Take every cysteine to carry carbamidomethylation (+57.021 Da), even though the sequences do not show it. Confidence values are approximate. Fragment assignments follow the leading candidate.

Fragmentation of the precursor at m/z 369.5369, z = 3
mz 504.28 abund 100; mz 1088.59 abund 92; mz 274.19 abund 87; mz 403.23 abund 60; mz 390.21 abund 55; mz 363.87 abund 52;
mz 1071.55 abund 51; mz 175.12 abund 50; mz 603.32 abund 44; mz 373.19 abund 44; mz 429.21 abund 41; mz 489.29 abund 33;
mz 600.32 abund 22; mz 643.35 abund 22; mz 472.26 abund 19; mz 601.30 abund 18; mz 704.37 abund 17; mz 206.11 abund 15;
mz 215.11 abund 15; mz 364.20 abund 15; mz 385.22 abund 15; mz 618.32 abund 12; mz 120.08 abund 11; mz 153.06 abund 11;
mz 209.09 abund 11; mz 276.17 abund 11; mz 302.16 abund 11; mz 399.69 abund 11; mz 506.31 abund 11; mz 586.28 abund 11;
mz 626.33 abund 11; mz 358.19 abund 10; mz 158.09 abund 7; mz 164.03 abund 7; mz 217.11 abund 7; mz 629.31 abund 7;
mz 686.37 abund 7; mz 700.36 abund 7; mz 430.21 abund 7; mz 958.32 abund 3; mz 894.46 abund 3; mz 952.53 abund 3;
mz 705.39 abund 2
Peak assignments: 504.28: y4 | 274.19: y2 | 403.23: y3 | 390.21: b3 | 363.87: prec-17^3+ | 175.12: y1 | 603.32: b5 | 373.19: b3-17 | 429.21: NVNT internal | 489.29: b4 | 600.32: y5-18 | 472.26: b4-17 | 601.30: y5-17 | 704.37: b6 | 385.22: y3-18 | 618.32: y5 | 276.17: b2 | 302.16: b5^2+ | 158.09: y1-17 | 686.37: b6-18 | 700.36: y6-17
Rank 1: KFNVNTEVR [99%]
Modifications: none
Chemical formula: C48H79N15O15
Calculated monoisotopic mass: 1105.5880 Da
Mass error: +0.8 ppm
Bond coverage: 7 of 8
From protein: Uncharacterized protein LOC101509479 (LOC101509479, A0A1S2Z0D4)
Order not fixed by the main ion series: K1-F2

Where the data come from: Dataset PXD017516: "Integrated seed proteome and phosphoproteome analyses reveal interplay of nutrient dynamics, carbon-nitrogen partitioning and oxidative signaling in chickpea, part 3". Sample organism: Cicer arietinum. The peptides result from digestion with trypsin. Instrument = TripleTOF 6600.